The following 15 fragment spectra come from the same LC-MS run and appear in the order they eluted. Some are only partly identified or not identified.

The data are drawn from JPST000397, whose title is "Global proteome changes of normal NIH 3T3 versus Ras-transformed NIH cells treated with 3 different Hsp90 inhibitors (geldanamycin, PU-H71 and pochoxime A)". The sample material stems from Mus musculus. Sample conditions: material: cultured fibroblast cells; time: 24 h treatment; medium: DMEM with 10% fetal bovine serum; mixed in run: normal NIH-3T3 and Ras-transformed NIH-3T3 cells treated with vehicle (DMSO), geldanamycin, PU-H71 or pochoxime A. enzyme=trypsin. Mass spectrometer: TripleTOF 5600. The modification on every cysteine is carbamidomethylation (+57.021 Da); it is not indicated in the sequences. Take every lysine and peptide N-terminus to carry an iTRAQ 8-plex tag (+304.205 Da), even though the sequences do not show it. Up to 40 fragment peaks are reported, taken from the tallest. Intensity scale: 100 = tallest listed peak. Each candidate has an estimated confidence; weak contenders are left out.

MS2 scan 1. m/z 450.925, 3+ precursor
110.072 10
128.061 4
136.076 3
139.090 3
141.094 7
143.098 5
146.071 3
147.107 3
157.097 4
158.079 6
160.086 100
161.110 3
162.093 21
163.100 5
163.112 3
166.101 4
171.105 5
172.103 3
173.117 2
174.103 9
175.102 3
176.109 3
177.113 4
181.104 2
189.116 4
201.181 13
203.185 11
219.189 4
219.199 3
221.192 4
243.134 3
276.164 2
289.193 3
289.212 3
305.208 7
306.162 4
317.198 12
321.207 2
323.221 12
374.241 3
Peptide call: not identified
Precursor neutral mass: 1349.753 Da

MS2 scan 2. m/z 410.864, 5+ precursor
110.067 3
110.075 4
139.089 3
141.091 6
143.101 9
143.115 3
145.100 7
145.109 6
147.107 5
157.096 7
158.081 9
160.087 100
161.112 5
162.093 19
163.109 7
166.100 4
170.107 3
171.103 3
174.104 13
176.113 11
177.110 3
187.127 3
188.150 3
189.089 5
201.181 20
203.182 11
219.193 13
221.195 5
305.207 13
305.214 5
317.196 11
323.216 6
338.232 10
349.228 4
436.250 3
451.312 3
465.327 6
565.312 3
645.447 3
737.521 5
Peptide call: unidentified
Precursor neutral mass: 2049.284 Da

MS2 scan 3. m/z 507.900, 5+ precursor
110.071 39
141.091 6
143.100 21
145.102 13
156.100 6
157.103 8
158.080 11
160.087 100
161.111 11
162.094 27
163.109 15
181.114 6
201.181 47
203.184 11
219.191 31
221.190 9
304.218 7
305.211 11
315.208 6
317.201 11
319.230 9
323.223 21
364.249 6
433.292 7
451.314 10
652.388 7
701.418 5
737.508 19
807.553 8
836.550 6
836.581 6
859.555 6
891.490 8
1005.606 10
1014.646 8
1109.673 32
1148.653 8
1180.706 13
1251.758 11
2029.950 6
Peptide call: no peptide assigned
Precursor neutral mass: 2534.464 Da

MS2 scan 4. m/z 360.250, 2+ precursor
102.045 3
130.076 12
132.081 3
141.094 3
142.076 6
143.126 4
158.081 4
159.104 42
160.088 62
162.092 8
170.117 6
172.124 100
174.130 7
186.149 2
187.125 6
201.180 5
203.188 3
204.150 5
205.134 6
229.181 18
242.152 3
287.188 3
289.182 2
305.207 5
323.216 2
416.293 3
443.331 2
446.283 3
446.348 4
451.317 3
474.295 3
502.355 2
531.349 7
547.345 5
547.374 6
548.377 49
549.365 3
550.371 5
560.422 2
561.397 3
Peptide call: no peptide assigned
Precursor neutral mass: 718.485 Da

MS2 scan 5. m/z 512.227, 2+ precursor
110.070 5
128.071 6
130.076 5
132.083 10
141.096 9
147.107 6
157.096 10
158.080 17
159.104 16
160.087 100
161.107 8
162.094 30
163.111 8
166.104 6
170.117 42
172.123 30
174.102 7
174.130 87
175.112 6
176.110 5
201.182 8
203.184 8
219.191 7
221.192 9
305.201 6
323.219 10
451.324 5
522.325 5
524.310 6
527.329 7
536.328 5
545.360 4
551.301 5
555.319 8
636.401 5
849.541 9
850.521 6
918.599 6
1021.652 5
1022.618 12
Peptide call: not identified
Precursor neutral mass: 1022.439 Da

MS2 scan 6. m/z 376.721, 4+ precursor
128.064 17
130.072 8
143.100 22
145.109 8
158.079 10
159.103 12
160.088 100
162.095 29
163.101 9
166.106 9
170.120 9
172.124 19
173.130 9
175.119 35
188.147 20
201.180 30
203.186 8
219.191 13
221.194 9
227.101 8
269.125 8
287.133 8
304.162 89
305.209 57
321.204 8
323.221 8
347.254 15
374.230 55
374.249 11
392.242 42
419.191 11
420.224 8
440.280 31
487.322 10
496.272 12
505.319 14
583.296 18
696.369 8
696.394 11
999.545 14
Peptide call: no reliable match
Precursor neutral mass: 1502.855 Da

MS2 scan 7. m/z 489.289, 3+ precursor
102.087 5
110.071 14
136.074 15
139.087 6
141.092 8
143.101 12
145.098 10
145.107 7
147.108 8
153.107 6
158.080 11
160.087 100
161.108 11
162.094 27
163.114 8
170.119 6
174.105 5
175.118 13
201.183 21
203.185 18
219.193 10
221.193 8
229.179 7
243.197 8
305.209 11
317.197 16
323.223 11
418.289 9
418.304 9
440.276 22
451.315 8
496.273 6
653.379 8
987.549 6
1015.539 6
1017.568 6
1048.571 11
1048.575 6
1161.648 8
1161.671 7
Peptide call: unknown
Precursor neutral mass: 1464.845 Da

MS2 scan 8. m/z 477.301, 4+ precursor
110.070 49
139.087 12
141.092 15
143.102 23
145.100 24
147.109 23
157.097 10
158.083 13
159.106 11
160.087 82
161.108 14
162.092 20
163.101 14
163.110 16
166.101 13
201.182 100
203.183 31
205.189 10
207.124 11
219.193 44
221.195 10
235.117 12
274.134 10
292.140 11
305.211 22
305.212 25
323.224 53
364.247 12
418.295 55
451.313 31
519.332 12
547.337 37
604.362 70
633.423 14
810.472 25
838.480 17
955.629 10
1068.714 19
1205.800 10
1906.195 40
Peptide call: no peptide assigned
Precursor neutral mass: 1905.175 Da

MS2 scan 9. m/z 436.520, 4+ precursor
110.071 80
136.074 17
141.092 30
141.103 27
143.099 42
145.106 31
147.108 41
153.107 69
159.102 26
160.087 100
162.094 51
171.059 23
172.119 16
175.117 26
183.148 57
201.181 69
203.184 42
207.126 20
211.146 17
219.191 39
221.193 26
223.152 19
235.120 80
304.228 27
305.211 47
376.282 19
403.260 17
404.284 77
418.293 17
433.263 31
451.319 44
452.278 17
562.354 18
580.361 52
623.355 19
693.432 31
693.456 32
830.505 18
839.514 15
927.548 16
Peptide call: VPLTTPHLEK
Match probability: 95%
Not ruled out: n/a
PTMs: only the fixed ones | Precursor neutral mass: 1742.051 Da | Order not fixed by the main ion series: P2-T5
Annotated peaks:
110.07 → imm H
305.21 → cleaved tag
376.28 → a1
404.28 → b1
451.32 → y1
562.35 → y2-18
580.36 → y2
693.46 → y3
830.51 → y4
927.55 → y5

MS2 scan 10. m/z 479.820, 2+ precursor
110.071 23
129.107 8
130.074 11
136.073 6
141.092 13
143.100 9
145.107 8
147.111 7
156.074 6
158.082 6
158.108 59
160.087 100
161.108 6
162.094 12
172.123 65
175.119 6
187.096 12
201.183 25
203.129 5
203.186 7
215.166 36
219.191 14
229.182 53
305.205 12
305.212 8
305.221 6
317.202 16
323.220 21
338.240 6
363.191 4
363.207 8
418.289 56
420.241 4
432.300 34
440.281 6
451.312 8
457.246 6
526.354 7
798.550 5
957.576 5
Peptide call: no confident match
Precursor neutral mass: 957.625 Da

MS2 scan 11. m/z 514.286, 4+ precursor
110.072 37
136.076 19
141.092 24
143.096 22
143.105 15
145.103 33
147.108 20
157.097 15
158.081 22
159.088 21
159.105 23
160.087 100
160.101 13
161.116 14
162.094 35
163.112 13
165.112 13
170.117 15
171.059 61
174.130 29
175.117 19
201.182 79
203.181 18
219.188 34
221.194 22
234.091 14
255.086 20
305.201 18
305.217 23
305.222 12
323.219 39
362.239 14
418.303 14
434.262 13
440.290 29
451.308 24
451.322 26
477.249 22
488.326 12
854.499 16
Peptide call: no peptide assigned
Precursor neutral mass: 2053.115 Da

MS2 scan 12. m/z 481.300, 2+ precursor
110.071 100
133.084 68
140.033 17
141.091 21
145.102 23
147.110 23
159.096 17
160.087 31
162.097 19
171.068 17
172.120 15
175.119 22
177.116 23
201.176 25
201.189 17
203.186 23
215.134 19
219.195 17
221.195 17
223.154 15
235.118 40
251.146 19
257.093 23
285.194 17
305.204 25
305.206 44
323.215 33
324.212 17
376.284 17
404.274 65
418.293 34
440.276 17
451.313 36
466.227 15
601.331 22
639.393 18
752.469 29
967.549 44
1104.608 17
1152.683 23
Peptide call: no reliable match
Precursor neutral mass: 960.585 Da

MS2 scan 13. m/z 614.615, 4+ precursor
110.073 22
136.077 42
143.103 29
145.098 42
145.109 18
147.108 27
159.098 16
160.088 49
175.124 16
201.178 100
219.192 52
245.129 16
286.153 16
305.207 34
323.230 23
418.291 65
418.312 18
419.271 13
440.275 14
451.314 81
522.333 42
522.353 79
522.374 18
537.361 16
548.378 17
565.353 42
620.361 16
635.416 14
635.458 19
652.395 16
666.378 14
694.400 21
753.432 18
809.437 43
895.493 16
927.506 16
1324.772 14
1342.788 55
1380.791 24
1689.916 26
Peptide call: LFEDTKYTTLIAK
Match probability: 90%
Not ruled out: n/a
PTMs: only the fixed ones | Precursor neutral mass: 2454.431 Da | Order not fixed by the main ion series: F2-E3, T5-K6, T8-I11
Annotated peaks:
136.08 → imm Y
418.29 → b1
451.31 → y1
522.35 → y2
537.36 → a2
694.40 → b3
753.43 → b7^2
809.44 → b4
1324.77 → b6-18
1342.79 → b6
1689.92 → b9-18

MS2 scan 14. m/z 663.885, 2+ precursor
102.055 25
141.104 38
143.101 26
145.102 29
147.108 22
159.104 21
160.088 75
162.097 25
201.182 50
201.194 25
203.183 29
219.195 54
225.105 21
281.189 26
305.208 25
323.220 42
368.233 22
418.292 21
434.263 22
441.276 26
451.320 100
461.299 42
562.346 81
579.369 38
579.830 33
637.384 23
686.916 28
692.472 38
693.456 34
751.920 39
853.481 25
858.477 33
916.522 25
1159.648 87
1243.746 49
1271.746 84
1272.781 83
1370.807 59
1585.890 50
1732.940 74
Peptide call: no peptide assigned
Precursor neutral mass: 1325.755 Da

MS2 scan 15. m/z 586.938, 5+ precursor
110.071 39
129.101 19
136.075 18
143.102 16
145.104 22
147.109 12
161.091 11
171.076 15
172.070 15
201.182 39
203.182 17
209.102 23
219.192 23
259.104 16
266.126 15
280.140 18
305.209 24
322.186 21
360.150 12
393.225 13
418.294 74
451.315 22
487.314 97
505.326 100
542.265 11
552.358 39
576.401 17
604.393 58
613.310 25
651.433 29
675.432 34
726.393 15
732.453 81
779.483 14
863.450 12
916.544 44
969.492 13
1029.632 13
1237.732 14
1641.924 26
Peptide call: ISVAGVTSGNVGYLAHAIHQVTK
Match probability: 99%
Not ruled out: n/a
PTMs: only the fixed ones | Precursor neutral mass: 2929.654 Da | Order not fixed by the main ion series: V6-V11, G12-A15, H16-A17
Annotated peaks:
110.07 → imm H
136.08 → imm Y
172.07 → int(GN)
209.10 → int(AH)
259.10 → int(SGN)
280.14 → int(AHA)
305.21 → cleaved tag
322.19 → int(LAH)
360.15 → int(TSGN)
393.23 → int(LAHA)
418.29 → b1
451.32 → y1
487.31 → b2-18
505.33 → b2
552.36 → y2
576.40 → a3
604.39 → b3
651.43 → y3
675.43 → b4
732.45 → b5
779.48 → y4
916.54 → y5
1029.63 → y6
1237.73 → y8
1641.92 → y12